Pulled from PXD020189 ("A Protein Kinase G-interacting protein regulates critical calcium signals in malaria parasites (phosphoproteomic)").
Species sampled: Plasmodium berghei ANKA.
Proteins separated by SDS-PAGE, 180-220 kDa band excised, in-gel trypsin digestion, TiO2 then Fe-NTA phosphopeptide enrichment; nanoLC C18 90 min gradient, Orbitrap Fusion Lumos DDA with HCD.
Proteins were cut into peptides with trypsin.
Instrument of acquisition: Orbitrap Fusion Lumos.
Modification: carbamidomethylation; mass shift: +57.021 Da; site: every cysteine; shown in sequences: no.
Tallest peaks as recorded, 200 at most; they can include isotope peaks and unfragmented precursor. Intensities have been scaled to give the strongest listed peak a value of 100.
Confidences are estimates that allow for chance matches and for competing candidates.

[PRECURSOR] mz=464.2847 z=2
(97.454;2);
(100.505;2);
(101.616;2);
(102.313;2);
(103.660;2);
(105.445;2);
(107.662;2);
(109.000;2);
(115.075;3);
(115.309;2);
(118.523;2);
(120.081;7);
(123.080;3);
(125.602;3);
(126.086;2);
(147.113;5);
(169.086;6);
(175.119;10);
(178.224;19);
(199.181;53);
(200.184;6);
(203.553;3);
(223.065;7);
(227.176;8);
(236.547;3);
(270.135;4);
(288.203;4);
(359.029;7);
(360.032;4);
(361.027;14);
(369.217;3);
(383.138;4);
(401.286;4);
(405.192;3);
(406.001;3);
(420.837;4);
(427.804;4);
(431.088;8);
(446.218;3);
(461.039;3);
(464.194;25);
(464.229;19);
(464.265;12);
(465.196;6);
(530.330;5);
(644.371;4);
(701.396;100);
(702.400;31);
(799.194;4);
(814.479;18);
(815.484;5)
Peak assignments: 175.119 (y1 +R); 288.203 (y2 +L); 401.286 (y3 +L); 530.330 (y4 +E); 644.371 (y5 +N); 701.396 (y6 +G); 814.479 (y7 +I); 227.176 (b2 +LI); 199.181 (a2); 200.184 (a2 iso1); 702.400 (y6 iso1); 815.484 (y7 iso1)
Likeliest peptide: LIGNELLR (prob. 99%)
Modified residues: none
Formula: C41H74N12O12
Monoisotopic mass: 926.5549 Da
Cleavages seen: 7 of 7
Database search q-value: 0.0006
Species: Plasmodium berghei
Neutral mass: 926.555 Da